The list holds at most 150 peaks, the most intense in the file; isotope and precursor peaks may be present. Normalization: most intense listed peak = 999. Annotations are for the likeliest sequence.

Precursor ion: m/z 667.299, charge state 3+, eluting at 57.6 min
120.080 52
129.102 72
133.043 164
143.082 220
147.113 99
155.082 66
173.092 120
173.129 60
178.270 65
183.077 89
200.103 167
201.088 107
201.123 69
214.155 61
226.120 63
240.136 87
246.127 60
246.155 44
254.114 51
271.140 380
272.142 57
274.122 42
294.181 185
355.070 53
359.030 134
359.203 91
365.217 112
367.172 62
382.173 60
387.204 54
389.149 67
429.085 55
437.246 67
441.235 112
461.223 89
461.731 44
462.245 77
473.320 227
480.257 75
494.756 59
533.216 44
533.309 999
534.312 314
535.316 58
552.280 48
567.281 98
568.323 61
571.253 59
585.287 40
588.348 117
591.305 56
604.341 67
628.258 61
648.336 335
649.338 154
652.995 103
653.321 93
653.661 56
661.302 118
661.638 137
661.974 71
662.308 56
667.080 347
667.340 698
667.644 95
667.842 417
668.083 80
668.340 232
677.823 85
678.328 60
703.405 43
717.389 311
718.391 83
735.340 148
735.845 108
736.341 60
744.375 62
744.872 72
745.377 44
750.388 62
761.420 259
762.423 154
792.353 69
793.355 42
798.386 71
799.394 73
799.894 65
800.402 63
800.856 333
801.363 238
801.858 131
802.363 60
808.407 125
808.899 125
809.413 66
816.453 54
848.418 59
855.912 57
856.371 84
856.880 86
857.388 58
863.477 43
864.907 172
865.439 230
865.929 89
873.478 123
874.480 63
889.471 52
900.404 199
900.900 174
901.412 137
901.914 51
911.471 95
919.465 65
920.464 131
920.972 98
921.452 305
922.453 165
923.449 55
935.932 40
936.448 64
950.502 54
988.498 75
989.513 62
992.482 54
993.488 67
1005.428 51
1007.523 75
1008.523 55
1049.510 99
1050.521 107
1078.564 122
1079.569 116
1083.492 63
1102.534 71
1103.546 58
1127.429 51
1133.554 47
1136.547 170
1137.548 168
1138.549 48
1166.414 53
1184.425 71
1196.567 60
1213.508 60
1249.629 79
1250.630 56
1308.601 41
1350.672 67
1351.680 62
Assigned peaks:
ion	m/z
y1 +K	147.113
y4 +LRG	473.320
y5 +D	588.348
y6 +E	717.389
y6 2+	359.203
y7 +V	816.453
y8 +G	873.478
y8 2+	437.246
y9 +D	988.498
y9 2+	494.756
y10 +N	1102.534
y13 2+ +D[+21.9819]MV	735.340
y14 2+ +M	800.856
y16 2+ +AQ	900.404
y17 2+ +A	935.932
b2 +EA	201.088
b10	1127.429
b11 +G	1184.425
y1-H2O	129.102
y14-NH3 2+	792.353
y15-NH3 2+	856.371
b2-H2O	183.077
b3-H2O	254.114
b4-H2O	382.173
b11-H2O	1166.414
a2	173.092
p-H2O 3+	661.302
AAQ internal	271.140
AAQ internal M+1	272.142
p-H2O 3+ M+1	661.638
p-H2O 3+ M+2	661.974
p-H2O 3+ M+3	662.308
y6 M+1	718.391
y13 2+ M+1	735.845
y13 2+ M+2	736.341
y14 2+ M+1	801.363
y14 2+ M+2	801.858
y14 2+ M+3	802.363
y15-NH3 2+ M+1	856.880
y15-NH3 2+ M+2	857.388
y8 M+1	874.480
y16 2+ M+1	900.900
y10 M+1	1103.546
Proposed sequence: EAAQMDMVNDGVEDLRGK with a sodium ion in place of a proton (+21.982 Da); the site is not settled
Conf.: good, 90%
Could also be: none
Protein's organism: Mus musculus

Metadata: Derived from Mus musculus. Sample conditions: material: liver; time: adult; extract: 80S ribosome (monosome) proteins. Cleaved with trypsin. Instrument used: Orbitrap Fusion Lumos. Fragmentation used: HCD.